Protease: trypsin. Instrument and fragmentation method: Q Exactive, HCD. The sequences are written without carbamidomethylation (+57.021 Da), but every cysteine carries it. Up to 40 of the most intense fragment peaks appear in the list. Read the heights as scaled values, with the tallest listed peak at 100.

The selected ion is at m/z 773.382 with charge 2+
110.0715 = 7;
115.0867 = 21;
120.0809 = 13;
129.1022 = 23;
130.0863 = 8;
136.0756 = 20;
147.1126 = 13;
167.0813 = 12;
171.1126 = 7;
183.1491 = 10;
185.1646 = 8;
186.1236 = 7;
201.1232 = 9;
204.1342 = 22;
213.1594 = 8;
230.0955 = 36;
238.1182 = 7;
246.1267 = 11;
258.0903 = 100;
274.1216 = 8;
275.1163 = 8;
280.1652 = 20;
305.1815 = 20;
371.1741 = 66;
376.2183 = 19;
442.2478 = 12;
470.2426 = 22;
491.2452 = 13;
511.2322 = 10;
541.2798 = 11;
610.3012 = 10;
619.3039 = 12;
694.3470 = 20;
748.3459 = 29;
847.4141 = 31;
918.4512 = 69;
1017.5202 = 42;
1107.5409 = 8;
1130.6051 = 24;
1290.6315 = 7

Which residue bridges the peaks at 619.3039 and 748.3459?
Between the peaks lies a gap of 129.0420, matching glutamate (E), for which the residue mass is 129.0426.

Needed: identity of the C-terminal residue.
Lysine [K].

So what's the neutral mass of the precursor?
That works out to 1544.749 Da: (m/z − 1.00728) × 2.

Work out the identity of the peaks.
129.1022 is y1-H2O, 130.0863 is y1-NH3, 147.1126 is y1, 171.1126 is int. VA, 185.1646 is int. LV-CO, 186.1236 is y2-H2O, 204.1342 is y2, 213.1594 is int. LV, 230.0955 is int. PC-CO, 238.1182 is b3-H2O, 246.1267 is int. CL-CO, 258.0903 is int. PC, 274.1216 is int. CL, 305.1815 is y3, 371.1741 is int. PCL, 376.2183 is y4, 470.2426 is int. PCLV, 491.2452 is y5, 511.2322 is b5-H2O, 541.2798 is int. PCLVA, 610.3012 is b6-H2O, 619.3039 is y6, 694.3470 is y13^2+, 748.3459 is y7, 847.4141 is y8, 918.4512 is y9, 1017.5202 is y10, 1130.6051 is y11, 1290.6315 is y12

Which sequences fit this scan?
1. GTPCLVAVEQDATGK, confident

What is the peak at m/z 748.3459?
The signal at m/z 748.3459 corresponds to y7, namely the last 7 residues (EQDATGK), charge 1+.